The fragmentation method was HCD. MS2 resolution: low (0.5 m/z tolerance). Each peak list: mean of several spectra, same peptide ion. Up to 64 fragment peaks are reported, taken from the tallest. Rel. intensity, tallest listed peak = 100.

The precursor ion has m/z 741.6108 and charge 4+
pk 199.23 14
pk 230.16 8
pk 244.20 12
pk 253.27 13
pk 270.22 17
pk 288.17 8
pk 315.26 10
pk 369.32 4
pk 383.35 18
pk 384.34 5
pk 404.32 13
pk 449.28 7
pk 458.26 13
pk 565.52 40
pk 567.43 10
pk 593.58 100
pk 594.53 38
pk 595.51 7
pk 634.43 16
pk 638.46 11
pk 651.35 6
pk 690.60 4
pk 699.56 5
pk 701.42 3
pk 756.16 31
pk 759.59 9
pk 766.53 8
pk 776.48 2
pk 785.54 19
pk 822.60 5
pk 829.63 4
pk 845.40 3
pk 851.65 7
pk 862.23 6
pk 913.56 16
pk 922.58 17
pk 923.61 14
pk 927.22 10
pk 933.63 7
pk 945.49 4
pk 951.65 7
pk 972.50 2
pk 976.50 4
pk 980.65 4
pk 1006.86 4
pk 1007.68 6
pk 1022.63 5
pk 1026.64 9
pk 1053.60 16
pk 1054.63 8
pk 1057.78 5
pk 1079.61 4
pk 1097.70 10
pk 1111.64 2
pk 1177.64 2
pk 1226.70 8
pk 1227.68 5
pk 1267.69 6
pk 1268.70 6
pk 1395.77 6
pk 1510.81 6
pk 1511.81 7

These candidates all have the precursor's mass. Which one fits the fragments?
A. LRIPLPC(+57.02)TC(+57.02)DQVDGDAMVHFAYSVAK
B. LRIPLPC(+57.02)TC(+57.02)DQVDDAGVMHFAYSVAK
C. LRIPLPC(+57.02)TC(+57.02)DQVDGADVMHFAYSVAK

Option C.

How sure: high, 99%
Fragment ions: b5 = 593.58, a5 = 565.52, b5 M+1 = 594.53, y14^2+ = 756.16, y7 = 785.54, b3 = 383.35, y8 = 922.58, b2 = 270.22, y11^2+ = 634.43, y9 = 1053.60, b2-NH3 = 253.27, y4 = 404.32, y6 = 638.46, y5 = 567.43, y17^2+ = 927.22, y9 M+1 = 1054.63, b10 = 1226.70, b8-H2O = 933.63, b8 = 951.65, y14 M+1 = 1511.81, y14 = 1510.81, y11 = 1267.69, y13 = 1395.77, a7 = 822.60, y19^2+ = 1057.78, b3 M+1 = 384.34, b10 M+1 = 1227.68, b6 = 690.60, b9 = 1111.64